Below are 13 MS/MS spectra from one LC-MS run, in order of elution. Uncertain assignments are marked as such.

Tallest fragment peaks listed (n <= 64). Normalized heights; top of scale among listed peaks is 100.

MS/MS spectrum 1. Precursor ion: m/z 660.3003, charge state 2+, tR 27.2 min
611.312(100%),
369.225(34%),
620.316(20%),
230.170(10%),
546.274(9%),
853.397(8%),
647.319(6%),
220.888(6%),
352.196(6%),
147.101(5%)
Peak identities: whole tag at 230.170, y3-NH3 at 352.196, y3 at 369.225, b4 at 546.274, precursor-H3PO4²⁺ at 611.312, b5 at 647.319, b7-H3PO4 at 853.397
Assignment: [+229.1629]-SGGDTHS[+79.9663]PPR
Certainty: 90%
Chemical formula: C48[13C]4H84N16[15N]O21P | Theoretical neutral mass: 1318.5870 Da | Precursor mass error: -0.7 ppm | Bonds covered: 3 of 9 | Source protein: SLIT-ROBO Rho GTPase-activating protein 3 (Srgap3, Q812A2) | Residues the ladder does not order: S1-D4, H6-S7, P8-R10

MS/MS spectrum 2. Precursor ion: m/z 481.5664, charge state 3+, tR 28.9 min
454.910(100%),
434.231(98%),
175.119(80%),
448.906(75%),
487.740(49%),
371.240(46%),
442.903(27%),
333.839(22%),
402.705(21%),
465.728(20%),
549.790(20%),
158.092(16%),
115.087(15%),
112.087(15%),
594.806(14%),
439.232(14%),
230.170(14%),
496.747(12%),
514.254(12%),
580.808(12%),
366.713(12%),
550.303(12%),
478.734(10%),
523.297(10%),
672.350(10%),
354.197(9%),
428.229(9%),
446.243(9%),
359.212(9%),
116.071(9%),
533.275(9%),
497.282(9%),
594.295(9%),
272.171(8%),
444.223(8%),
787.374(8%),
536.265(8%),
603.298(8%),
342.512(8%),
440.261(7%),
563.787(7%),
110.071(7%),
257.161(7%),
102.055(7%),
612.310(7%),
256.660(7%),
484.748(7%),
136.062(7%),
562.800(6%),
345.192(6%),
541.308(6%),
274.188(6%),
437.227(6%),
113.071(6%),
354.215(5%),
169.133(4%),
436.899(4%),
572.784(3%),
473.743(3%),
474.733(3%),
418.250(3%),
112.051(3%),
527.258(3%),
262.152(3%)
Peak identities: imm E at 102.055, imm R-NH3 at 112.087, y1-NH3 at 158.092, y1 at 175.119, whole tag at 230.170, y2-NH3 at 257.161, y2 at 274.188, b4²⁺ at 345.192, y3-NH3 at 354.215, b1 at 359.212, y3 at 371.240, b5²⁺ at 402.705, a2 at 418.250, b2-H2O at 428.229, y4-H3PO4 at 440.261, b6-H2O²⁺ at 444.223, b2 at 446.243, precursor-H3PO4³⁺ at 448.906, b7-H3PO4²⁺ at 487.740, b3 at 533.275, b8-H3PO4²⁺ at 536.265, y5-H3PO4 at 541.308, b4-NH3 at 672.350, b5-NH3 at 787.374
Assignment: [+229.1629]-ESSRDTS[+79.9663]PVR
Certainty: 90%
Other candidates: [+229.1629]-ESSRDT[+79.9663]SPVR, probability 10%
Localization is not certain.
Chemical formula: C52[13C]4H97N17[15N]O24P | Theoretical neutral mass: 1441.6765 Da | Precursor mass error: +0.6 ppm | Bonds covered: 8 of 9 | Source protein: CLIP-associating protein 2 (Clasp2, Q8BRT1) | Residues the ladder does not order: T6-S7

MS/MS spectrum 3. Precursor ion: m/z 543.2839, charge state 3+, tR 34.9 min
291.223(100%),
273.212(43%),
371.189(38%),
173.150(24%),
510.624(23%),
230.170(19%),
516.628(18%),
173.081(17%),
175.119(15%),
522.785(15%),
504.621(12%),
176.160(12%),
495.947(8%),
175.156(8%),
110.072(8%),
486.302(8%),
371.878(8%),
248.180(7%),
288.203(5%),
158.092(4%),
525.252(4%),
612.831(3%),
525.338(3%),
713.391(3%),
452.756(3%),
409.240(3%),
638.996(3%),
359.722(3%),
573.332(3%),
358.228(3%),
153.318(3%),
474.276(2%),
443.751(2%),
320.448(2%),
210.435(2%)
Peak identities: y1-NH3 at 158.092, y1 at 175.119, whole tag at 230.170, y2 at 288.203, b6²⁺ at 409.240, b7-H3PO4²⁺ at 443.751, y4 at 486.302, precursor-H3PO4³⁺ at 510.624, b9-H3PO4²⁺ at 522.785, y5 at 573.332, y7-H3PO4 at 713.391
Assignment: [+229.1629]-RTATSAS[+79.9663]ASPTLR
Certainty: 65%
Other candidates: [+229.1629]-RTATSASAS[+79.9663]PTLR, probability 25%
Localization is not certain.
Source protein: Auxilin (Dnajc6, Q80TZ3)

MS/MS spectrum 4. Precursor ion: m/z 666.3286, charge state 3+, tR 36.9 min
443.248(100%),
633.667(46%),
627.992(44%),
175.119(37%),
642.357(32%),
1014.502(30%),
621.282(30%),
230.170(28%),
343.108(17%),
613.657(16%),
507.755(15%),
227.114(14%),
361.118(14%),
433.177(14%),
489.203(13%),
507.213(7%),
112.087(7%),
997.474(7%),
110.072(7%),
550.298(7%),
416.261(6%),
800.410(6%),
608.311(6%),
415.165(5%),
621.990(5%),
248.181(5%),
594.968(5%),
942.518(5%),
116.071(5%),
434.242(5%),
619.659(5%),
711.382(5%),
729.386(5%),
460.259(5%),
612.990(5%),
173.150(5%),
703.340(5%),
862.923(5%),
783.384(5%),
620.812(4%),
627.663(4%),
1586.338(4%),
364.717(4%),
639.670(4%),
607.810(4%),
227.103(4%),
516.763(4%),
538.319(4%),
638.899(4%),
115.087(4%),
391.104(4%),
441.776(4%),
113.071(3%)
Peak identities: imm R-NH3 at 112.087, y1 at 175.119, internal-PE at 227.103, whole tag at 230.170, y3 at 416.261, y7-H2O²⁺ at 434.242, y7²⁺ at 443.248, b2 at 460.259, b7-H3PO4²⁺ at 507.755, y9²⁺ at 550.298, y10²⁺ at 607.810, y10²⁺+i at 608.311, precursor-H3PO4³⁺ at 633.667, y5 at 642.357, b5-H3PO4 at 800.410, b7-H3PO4 at 1014.502
Assignment: [+229.1629]-TES[+79.9663]RDVDSRPEIQR
Certainty: 85%
Other candidates: [+229.1629]-T[+79.9663]ESRDVDSRPEIQR, probability 15%
Localization is not certain.
Chemical formula: C75[13C]4H135N25[15N]O32P | Theoretical neutral mass: 1995.9578 Da | Precursor mass error: +3.1 ppm | Bonds covered: 7 of 13 | Source protein: CKLF-like MARVEL transmembrane domain-containing protein 4 (Cmtm4, Q8CJ61) | Residues the ladder does not order: T1-E2, S3-R4, V6-D7, S8-R9, P10-E11, I12-Q13

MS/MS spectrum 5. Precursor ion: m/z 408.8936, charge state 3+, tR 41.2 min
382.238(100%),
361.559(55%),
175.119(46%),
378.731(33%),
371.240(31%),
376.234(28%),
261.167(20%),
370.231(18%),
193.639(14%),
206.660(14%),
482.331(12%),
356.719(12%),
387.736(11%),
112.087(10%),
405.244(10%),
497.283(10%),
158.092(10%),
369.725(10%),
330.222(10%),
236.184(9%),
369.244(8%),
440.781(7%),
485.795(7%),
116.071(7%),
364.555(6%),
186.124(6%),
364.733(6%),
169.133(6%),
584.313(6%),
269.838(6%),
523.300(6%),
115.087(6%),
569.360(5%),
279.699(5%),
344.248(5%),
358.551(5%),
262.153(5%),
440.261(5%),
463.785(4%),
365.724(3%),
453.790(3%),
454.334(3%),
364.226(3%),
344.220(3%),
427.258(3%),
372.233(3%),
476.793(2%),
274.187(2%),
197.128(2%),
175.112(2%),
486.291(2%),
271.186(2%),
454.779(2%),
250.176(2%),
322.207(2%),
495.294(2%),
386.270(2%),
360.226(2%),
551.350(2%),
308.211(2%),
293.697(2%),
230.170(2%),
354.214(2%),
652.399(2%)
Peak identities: imm R-NH3 at 112.087, y1-NH3 at 158.092, y1 at 175.119, y3²⁺ at 186.124, b1²⁺ at 193.639, whole tag at 230.170, y2 at 274.187, b3²⁺ at 293.697, b4²⁺ at 344.220, y3-NH3 at 354.214, y3 at 371.240, precursor-H3PO4³⁺ at 376.234, b5-H3PO4²⁺ at 378.731, b1 at 386.270, b6-H3PO4²⁺ at 427.258, y4-H3PO4 at 440.261, b7-H3PO4²⁺ at 476.793, b2-NH3 at 482.331, b3-NH3 at 569.360
Assignment: [+229.1629]-RLSTS[+79.9663]PVR
Certainty: 98%
Chemical formula: C46[13C]4H91N15[15N]O17P | Theoretical neutral mass: 1223.6590 Da | Precursor mass error: -0.0 ppm | Bonds covered: 6 of 7 | Source protein: Band 4.1-like protein 3 (Epb41l3, Q9WV92) | Residues the ladder does not order: L2-S3

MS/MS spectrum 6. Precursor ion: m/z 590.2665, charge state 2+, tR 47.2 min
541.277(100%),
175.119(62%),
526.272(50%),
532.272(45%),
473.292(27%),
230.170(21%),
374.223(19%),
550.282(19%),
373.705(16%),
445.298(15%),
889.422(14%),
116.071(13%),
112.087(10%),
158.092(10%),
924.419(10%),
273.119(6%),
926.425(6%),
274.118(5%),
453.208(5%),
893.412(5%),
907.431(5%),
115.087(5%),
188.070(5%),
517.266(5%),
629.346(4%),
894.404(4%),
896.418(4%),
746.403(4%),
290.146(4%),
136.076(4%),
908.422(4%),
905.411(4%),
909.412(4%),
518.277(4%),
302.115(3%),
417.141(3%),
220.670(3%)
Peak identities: imm R-NH3 at 112.087, imm Y at 136.076, y1-NH3 at 158.092, y1 at 175.119, whole tag at 230.170, y2-NH3 at 273.119, y2 at 290.146, b2 at 374.223, a3 at 445.298, y3 at 453.208, b3 at 473.292, precursor-H3PO4²⁺ at 541.277, b5-H3PO4 at 629.346, b7-H3PO4 at 907.431
Assignment: [+229.1629]-GSVSS[+79.9663]YDR
Certainty: 65%
Other candidates: [+229.1629]-GSVS[+79.9663]SYDR, probability 35%
Localization is not certain.
Source protein: Protein kinase C and casein kinase substrate in neurons protein 1 (Pacsin1, Q61644)

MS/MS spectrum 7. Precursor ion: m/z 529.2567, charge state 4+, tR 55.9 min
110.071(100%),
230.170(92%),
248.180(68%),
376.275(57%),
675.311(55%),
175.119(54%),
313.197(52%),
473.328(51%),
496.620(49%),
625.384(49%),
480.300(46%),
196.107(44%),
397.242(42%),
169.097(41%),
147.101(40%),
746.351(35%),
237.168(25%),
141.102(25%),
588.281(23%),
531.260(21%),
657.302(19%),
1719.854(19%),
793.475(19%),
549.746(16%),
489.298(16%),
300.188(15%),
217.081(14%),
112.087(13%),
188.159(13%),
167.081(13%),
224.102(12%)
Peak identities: whole tag at 230.170, y2²⁺ at 237.168, y1 at 376.275, y2 at 473.328, b3 at 531.260, b4 at 588.281, b5-H2O at 657.302, b5 at 675.311, b6 at 746.351
Assignment: [+229.1629]-EGDGSATTDAAPATS[+79.9663]PK[+229.1629]
Certainty: 55%
Other candidates: [+229.1629]-EGDGSATTDAAPAT[+79.9663]SPK[+229.1629], probability 15%; [+229.1629]-EGDGSATT[+79.9663]DAAPATSPK[+229.1629], probability 10%; [+229.1629]-EGDGSAT[+79.9663]TDAAPATSPK[+229.1629], probability 5%
Localization is not certain.
Source protein: Neuromodulin (Gap43, P06837)

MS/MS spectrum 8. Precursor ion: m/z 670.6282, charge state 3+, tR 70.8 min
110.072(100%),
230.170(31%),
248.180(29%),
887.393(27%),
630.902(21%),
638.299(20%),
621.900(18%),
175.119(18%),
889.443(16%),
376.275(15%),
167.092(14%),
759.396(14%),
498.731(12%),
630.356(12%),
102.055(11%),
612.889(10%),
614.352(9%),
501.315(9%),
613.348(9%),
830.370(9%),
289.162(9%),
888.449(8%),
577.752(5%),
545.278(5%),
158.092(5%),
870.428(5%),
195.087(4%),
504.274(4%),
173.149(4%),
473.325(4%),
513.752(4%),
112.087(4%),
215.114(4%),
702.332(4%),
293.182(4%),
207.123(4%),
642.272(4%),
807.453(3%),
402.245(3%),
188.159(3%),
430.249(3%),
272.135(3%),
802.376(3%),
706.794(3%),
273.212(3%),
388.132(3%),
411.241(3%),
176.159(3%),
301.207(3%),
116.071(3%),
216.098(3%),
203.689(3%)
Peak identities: imm E at 102.055, imm H at 110.072, imm R-NH3 at 112.087, y1-NH3 at 158.092, internal-GH-CO at 167.092, y1 at 175.119, internal-GH at 195.087, y2-NH3 at 215.114, whole tag at 230.170, y3-NH3 at 272.135, a1 at 273.212, y3 at 289.162, b1 at 301.207, internal-EEE at 388.132, y4 at 402.245, b2 at 430.249, y5 at 501.315, b3 at 545.278, y6 at 630.356, y7 at 759.396, b6-H3PO4 at 830.370, y8-H2O at 870.428, b7-H3PO4 at 887.393, y8 at 888.449
Assignment: [+229.1629]-AEDSS[+79.9663]EGHEEEVLGGR
Certainty: 50%
Other candidates: [+229.1629]-AEDS[+79.9663]SEGHEEEVLGGR, probability 50%
Localization is not certain.
Source protein: Receptor-type tyrosine-protein phosphatase-like N (Ptprn, Q60673)

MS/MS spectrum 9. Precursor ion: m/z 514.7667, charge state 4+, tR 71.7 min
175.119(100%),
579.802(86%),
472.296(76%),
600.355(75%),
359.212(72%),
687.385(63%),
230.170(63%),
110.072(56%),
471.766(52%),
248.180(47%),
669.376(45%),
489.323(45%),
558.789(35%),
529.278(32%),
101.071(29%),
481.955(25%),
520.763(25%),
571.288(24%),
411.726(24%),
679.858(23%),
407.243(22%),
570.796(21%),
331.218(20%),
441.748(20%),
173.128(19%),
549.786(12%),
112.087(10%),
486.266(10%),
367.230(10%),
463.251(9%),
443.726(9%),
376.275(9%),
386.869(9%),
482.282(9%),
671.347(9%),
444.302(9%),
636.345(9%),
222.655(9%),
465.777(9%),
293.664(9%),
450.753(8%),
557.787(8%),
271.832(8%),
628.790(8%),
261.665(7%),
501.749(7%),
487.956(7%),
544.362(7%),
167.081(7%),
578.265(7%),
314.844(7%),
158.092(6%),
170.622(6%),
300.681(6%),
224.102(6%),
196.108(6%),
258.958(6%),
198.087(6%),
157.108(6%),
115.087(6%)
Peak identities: imm Q at 101.071, imm R-NH3 at 112.087, y1-H2O at 157.108, y1-NH3 at 158.092, y1 at 175.119, y3²⁺ at 222.655, whole tag at 230.170, y2 at 331.218, b1 at 359.212, y7-H3PO4²⁺ at 407.243, y3 at 444.302, y8-H3PO4²⁺ at 471.766, b2 at 472.296, y9-H3PO4²⁺ at 529.278, y9²⁺ at 578.265, y10-H3PO4²⁺ at 579.802, b3 at 600.355, y10²⁺ at 628.790, y11-H3PO4²⁺ at 636.345, b4-H2O at 669.376, y12-H3PO4²⁺ at 679.858, b4 at 687.385
Assignment: [+229.1629]-EIQSITDESRGS[+79.9663]IRR
Certainty: 55%
Other candidates: [+229.1629]-EIQSITDES[+79.9663]RGSIRR, probability 40%
Localization is not certain.
Source protein: Solute carrier family 12 member 5 (Slc12a5, Q91V14)

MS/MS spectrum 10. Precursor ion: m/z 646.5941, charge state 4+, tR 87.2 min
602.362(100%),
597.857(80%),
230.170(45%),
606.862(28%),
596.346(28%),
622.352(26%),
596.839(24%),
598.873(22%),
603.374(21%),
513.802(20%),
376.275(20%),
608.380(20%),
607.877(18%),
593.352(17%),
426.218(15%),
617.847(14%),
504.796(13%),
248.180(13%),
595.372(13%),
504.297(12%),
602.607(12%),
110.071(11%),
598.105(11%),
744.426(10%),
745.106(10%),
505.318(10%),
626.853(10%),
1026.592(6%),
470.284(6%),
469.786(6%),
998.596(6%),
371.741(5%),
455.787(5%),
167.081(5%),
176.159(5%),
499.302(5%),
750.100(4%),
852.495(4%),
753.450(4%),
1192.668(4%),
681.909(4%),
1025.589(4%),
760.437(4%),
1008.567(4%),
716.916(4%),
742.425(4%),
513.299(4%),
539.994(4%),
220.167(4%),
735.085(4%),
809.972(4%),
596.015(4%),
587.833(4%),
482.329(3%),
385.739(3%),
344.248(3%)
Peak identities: whole tag at 230.170, y1 at 376.275, b5²⁺ at 385.739, b7²⁺ at 469.786, b7²⁺+i at 470.284, b2-NH3 at 482.329, b8-H2O²⁺ at 504.297, b8-H2O²⁺+i at 504.796, y2 at 505.318, b8²⁺ at 513.299, b10-H3PO4²⁺ at 596.346, y7-H3PO4²⁺ at 598.873, y3 at 602.362, y5-H3PO4 at 742.425, b5-NH3 at 753.450, b8-NH3 at 1008.567, b8 at 1025.589
Assignment: [+229.1629]-RLPSSPASPS[+79.9663]PK[+229.1629]GT[+79.9663]PEK[+229.1629]
Certainty: 85%
Other candidates: [+229.1629]-RLPSSPAS[+79.9663]PS[+79.9663]PK[+229.1629]GTPEK[+229.1629], probability 15%
Localization is not certain.
Chemical formula: C99[13C]12H188N25[15N]3O37P2 | Theoretical neutral mass: 2582.3479 Da | Precursor mass error: -0.2 ppm | Bonds covered: 6 of 16 | Source protein: Band 4.1-like protein 1 (Epb41l1, Q9Z2H5) | Residues the ladder does not order: R1-S5, P6-A7, P9-T14

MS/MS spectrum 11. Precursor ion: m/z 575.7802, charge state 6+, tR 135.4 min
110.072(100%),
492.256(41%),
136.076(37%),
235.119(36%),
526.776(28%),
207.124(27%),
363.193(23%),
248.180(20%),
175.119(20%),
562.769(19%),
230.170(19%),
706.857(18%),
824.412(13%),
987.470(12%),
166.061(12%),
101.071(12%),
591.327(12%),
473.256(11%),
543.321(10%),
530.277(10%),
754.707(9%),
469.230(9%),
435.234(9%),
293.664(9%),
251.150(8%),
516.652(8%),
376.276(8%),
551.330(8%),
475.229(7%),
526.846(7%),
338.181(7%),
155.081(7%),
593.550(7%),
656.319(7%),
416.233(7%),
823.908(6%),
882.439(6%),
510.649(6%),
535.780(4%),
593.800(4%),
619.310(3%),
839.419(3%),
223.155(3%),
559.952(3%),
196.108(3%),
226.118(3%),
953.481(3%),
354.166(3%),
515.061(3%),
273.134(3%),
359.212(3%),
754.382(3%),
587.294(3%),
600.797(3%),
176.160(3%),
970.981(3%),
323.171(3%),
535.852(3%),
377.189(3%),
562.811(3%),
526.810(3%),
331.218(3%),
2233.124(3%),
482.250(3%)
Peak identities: imm Q at 101.071, imm H at 110.072, imm Y at 136.076, internal-GP at 155.081, y1 at 175.119, internal-PH-CO at 207.124, internal-HL-CO at 223.155, internal-PQ at 226.118, whole tag at 230.170, internal-PH at 235.119, internal-HL at 251.150, internal-PPQ at 323.171, a1 at 331.218, y2 at 338.181, b1 at 359.212, b2 at 416.233, y3 at 435.234, internal-PHPH at 469.230, b3 at 473.256, y4-NH3 at 475.229, y4 at 492.256, b4 at 530.277, b10-H3PO4²⁺ at 562.769, b5 at 587.294, y5 at 591.327, b11-H3PO4²⁺ at 619.310, b6-H3PO4 at 656.319, y12²⁺ at 706.857, y6 at 754.382, y14²⁺ at 823.908, b8-H3PO4 at 824.412, y7 at 882.439, y8 at 953.481, b9-H3PO4 at 987.470
Assignment: [+229.1629]-EGGGGS[+79.9663]PAYHLPHPHPHPPQHAQYVGPYR
Certainty: 99%
Chemical formula: C151[13C]4H219N45[15N]O43P | Theoretical neutral mass: 3448.6206 Da | Precursor mass error: +4.9 ppm | Bonds covered: 15 of 28 | Source protein: Serine/threonine-protein kinase BRSK1 (Brsk1, Q5RJI5) | Residues the ladder does not order: S6-H15, P16-H17, P18-H21

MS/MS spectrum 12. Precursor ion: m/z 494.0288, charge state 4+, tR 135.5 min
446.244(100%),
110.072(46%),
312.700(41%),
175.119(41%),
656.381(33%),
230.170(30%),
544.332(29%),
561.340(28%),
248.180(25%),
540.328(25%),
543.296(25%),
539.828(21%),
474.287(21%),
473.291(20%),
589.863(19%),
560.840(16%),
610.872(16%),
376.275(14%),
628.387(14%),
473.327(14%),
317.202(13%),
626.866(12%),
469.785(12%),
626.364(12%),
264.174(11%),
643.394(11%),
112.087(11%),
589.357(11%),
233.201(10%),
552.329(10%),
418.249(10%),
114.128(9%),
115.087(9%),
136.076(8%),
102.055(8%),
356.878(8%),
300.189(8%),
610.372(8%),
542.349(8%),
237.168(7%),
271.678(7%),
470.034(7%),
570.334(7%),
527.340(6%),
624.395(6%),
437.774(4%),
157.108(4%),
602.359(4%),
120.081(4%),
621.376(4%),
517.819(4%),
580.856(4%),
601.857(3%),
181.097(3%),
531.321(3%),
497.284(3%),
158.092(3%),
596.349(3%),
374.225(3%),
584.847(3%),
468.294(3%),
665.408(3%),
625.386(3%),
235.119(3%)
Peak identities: imm E at 102.055, imm R-NH3 at 112.087, y1-H2O at 157.108, y1-NH3 at 158.092, y1 at 175.119, whole tag at 230.170, y4²⁺ at 264.174, internal-LVS at 300.189, y5²⁺ at 312.700, b1 at 317.202, a2 at 418.249, b2 at 446.244, y4 at 527.340, b3 at 543.296, y10-H3PO4²⁺ at 560.840, b9²⁺ at 584.847, y11-H3PO4²⁺ at 610.372, y5 at 624.395, b10-H3PO4²⁺ at 626.364, b10-H3PO4²⁺+i at 626.866, a4 at 628.387, b4 at 656.381
Assignment: [+229.1629]-SEPLVSGIRT[+79.9663]PPVRR
Certainty: 95%
Chemical formula: C80[13C]4H147N25[15N]O26P | Theoretical neutral mass: 1972.0822 Da | Precursor mass error: +2.0 ppm | Bonds covered: 8 of 14 | Source protein: Phosphatase and actin regulator 3 (Phactr3, Q8BYK5) | Residues the ladder does not order: V5-R9, P12-R14

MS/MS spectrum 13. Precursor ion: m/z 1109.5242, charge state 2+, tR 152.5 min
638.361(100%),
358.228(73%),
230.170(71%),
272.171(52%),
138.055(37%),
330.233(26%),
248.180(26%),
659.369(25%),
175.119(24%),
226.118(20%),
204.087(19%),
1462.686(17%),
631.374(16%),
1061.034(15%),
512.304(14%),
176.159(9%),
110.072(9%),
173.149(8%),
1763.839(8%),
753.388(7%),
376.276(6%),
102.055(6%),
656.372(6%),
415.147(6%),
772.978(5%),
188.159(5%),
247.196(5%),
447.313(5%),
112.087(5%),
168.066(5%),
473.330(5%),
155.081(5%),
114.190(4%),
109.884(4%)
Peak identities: imm R-NH3 at 112.087, internal-PG at 155.081, y1 at 175.119, internal-PQ at 226.118, whole tag at 230.170, y2 at 272.171, a1 at 330.233, b1 at 358.228, internal-PSDD at 415.147, b3 at 512.304, a4 at 631.374, y6-H3PO4 at 638.361, b4 at 659.369, y7-H3PO4 at 753.388
Assignment: [+229.1629]-QPGFPQPSPSDDPSLS[+79.9663]PR
Certainty: 75%
Other candidates: [+229.1629]-QPGFPQPSPSDDPS[+79.9663]LSPR, probability 15%
Localization is not certain.
Source protein: Protein phosphatase 1 regulatory subunit 14A (Ppp1r14a, Q91VC7)

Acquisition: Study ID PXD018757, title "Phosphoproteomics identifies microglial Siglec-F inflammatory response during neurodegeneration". Species sampled: Mus musculus. Sample conditions: method: TMT labelled, phosphopeptide enrichment, LC-MS/MS. Peptides were produced with trypsin as the protease. Fragmentation was done with HCD.